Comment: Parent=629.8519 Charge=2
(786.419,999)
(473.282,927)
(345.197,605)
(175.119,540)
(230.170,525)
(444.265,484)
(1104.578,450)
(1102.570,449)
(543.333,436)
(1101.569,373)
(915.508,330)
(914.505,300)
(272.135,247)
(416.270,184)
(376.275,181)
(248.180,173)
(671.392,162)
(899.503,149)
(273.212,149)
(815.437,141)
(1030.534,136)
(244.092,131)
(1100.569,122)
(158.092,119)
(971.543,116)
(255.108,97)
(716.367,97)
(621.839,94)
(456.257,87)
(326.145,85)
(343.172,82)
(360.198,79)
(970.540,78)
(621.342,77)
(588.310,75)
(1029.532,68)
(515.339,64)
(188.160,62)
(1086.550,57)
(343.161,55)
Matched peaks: 175.119 y1+ +R, 360.198 y3+ +AN, 473.282 y4+ +L, 588.310 y5+ +D, 716.367 y6+ +Q, 815.437 y7+ +V, 914.505 y8+ +V, 345.197 b1+ +(+229.16)-D, 444.265 b2+ +V, 543.333 b3+ +V, 671.392 b4+ +Q, 786.419 b5+ +D, 899.503 b6+ +L, 970.540 b7+ +A, 158.092 y1-NH3+, 272.135 y2-NH3+, 343.172 y3-NH3+, 456.257 y4-NH3+, 416.270 a2+, 515.339 a3+, 621.342 precursor-NH3++, 244.092 internal-QD, 343.161 internal-VQD, 230.170 intact tag, 621.839 precursor-NH3++ isotope, 915.508 y8+ isotope
Candidates:
1) (+229.16)-DVVQDLANR (confidence 0.99)
Calculated mass: 1257.6880 Da
Precursor error: +1.0 ppm
Explained intensity: 74%
Measured neutral mass: 1257.689 Da
Residues the ladder does not order: none

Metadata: Source organism: Drosophila melanogaster. Digested with trypsin. Precursors were fragmented using HCD; instrument: Orbitrap Fusion.